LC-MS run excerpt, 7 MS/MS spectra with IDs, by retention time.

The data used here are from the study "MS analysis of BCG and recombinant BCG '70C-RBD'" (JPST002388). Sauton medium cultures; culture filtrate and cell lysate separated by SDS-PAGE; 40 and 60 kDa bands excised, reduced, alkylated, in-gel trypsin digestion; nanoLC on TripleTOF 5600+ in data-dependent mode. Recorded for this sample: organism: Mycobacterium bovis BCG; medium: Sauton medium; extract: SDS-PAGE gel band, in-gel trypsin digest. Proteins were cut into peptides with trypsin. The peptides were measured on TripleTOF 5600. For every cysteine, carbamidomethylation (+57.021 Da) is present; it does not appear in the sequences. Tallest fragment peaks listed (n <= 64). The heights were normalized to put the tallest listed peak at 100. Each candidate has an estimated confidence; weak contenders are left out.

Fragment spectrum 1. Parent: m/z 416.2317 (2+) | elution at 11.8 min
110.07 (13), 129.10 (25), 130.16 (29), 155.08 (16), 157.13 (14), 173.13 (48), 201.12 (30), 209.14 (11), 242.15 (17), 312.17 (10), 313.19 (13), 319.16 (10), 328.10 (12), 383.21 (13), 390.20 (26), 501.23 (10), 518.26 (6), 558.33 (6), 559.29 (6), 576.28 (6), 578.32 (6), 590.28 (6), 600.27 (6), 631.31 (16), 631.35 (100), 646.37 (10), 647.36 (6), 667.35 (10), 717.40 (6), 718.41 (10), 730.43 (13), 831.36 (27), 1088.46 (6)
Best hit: TVLQAGDK
P(correct): 99%
Peaks accounted for: {"y(6)": 631.35, "a(2)": 173.13, "b(2)": 201.12, "y(4)": 390.20, "y(1)-H2O": 129.10, "int LQ": 242.15, "int LQA": 313.19, "y(3)": 319.16, "y(5)-NH3": 501.23, "b(7)-H2O": 667.35, "y(5)": 518.26}

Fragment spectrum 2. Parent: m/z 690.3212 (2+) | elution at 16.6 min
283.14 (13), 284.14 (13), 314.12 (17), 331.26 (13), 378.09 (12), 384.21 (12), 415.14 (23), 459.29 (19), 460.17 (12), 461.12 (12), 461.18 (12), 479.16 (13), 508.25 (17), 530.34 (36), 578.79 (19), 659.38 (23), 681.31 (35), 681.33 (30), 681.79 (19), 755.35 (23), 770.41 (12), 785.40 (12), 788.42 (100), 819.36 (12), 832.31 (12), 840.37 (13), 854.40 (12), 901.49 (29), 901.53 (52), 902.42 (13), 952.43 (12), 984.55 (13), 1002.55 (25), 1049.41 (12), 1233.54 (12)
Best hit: DDM[Oxidation]TLEEAQLAK
P(correct): 99%
Peaks accounted for: {"y(7)": 788.42, "precursor-H2O 2+": 681.31, "y(8)": 901.49, "y(9)": 1002.55, "y(6)": 659.38, "y(4)": 459.29, "y(9)-H2O": 984.55, "b(3)": 378.09, "b(4)-H2O": 461.12, "y(7)-H2O": 770.41, "b(7)-H2O": 832.31, "b(9)": 1049.41, "b(11)": 1233.54}

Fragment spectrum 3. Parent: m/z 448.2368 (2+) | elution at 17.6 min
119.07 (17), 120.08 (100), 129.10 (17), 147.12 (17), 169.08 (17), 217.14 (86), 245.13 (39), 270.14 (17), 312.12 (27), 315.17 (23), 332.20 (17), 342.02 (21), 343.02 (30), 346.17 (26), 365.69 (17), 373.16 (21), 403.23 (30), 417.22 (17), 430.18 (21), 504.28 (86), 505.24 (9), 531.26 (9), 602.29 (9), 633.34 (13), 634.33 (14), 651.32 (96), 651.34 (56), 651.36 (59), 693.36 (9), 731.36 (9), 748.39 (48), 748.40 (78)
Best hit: FPFTANAK
P(correct): 99%
Peaks accounted for: {"Imm-F": 120.08, "a(2)": 217.14, "y(5)": 504.28, "y(7)": 748.40, "y(6)": 651.34, "b(2)": 245.13, "y(4)": 403.23, "y(3)-NH3": 315.17, "y(1)-H2O": 129.10, "y(3)": 332.20, "y(7)-H2O 2+": 365.69, "y(6)-NH3": 634.33, "y(6)-H2O": 633.34, "int PFTANA": 602.29, "int PFTAN": 531.26, "b(7)-H2O": 731.36}

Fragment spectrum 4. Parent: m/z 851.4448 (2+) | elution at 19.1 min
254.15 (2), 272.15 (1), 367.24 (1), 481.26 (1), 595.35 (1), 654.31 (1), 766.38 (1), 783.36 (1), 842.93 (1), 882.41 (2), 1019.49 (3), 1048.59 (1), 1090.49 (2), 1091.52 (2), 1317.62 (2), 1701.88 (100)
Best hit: GITINIAHVEYQTDK
P(correct): 90%
Peaks accounted for: {"precursor": 1701.88, "y(8)": 1019.49, "b(3)-H2O": 254.15, "y(11)": 1317.62, "y(7)": 882.41, "y(5)": 654.31, "b(4)-H2O": 367.24, "y(6)": 783.36, "precursor-NH3 2+": 842.93, "b(6)-NH3": 595.35, "b(10)": 1048.59, "y(13) 2+": 766.38}

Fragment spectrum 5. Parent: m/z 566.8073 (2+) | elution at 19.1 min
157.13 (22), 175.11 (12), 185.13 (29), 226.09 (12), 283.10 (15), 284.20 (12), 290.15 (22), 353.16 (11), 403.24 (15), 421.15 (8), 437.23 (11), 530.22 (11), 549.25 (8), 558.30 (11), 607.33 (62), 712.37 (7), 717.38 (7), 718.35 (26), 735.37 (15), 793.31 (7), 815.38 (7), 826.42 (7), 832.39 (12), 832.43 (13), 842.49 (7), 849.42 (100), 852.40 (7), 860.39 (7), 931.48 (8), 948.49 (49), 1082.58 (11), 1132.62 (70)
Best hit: ALVNQGFLDR
P(correct): 90%
Peaks accounted for: {"y(7)": 849.42, "precursor": 1132.62, "y(5)": 607.33, "y(8)": 948.49, "b(2)": 185.13, "y(6)-NH3": 718.35, "a(2)": 157.13, "y(6)": 735.37, "b(3)": 284.20, "y(7)-NH3": 832.39, "precursor-NH3 2+": 558.30, "y(8)-NH3": 931.48, "b(7)-H2O": 712.37}

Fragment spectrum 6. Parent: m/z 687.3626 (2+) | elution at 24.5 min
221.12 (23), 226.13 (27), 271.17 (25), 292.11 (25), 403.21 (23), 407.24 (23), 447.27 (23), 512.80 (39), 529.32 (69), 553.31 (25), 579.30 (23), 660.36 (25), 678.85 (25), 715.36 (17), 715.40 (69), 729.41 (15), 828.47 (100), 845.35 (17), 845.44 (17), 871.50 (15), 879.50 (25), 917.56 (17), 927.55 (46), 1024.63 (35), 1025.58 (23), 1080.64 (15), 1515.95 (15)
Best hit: SDFPVLWPVGTR
P(correct): 90%
Peaks accounted for: {"y(7)": 828.47, "y(5)": 529.32, "y(8)": 927.55, "y(9) 2+": 512.80, "precursor-NH3 2+": 678.85}

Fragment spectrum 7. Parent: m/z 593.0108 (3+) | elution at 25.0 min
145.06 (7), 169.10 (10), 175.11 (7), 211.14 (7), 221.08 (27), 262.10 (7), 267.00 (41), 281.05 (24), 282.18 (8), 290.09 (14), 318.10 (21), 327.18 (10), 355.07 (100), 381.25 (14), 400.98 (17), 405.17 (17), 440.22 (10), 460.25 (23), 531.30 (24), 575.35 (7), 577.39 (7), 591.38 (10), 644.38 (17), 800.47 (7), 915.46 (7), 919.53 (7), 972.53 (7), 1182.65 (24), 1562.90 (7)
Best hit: LTPALVPLGDGVLAAVRD
P(correct): 90%
Peaks accounted for: {"y(12)": 1182.65, "y(5)": 531.30, "y(4)": 460.25, "y(6)": 644.38, "y(10)": 972.53, "y(8)": 800.47, "y(16)": 1562.90}